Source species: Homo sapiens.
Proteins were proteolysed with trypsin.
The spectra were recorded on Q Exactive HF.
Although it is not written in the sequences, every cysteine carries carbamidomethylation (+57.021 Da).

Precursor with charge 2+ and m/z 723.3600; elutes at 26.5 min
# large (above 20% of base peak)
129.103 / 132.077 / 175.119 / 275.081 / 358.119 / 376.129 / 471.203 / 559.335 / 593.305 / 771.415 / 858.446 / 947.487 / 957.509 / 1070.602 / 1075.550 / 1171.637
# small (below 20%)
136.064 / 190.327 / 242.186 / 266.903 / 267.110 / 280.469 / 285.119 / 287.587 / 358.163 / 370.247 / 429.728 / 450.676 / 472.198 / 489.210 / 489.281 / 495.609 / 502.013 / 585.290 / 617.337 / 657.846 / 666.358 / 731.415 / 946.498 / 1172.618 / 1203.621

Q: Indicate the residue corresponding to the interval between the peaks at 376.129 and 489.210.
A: A gap of 113.081 fits leucine or isoleucine (L/I), residue mass 113.084.

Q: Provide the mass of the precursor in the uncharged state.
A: 1444.705 Da = 2 × (m/z − 1.00728).

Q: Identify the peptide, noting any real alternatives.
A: NCTIVSPDAGGAKR - 0.99

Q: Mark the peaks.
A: y1 at 175.12 | b2 at 275.08 | b3-H2O at 358.12 | b3 at 376.13 | y9^2+ at 429.73 | b4-H2O at 471.20 | b4 at 489.21 | y6 at 559.34 | y8 at 771.42 | y9 at 858.45 | y10 at 957.51 | y11 at 1070.60 | y12 at 1171.64
Probably mixed in: LKQQSELQSQVR (2+, m/z 722.40): b2 at 242.19 | b3 at 370.25 | y4 at 489.28 | y5 at 617.34 | y8 at 946.50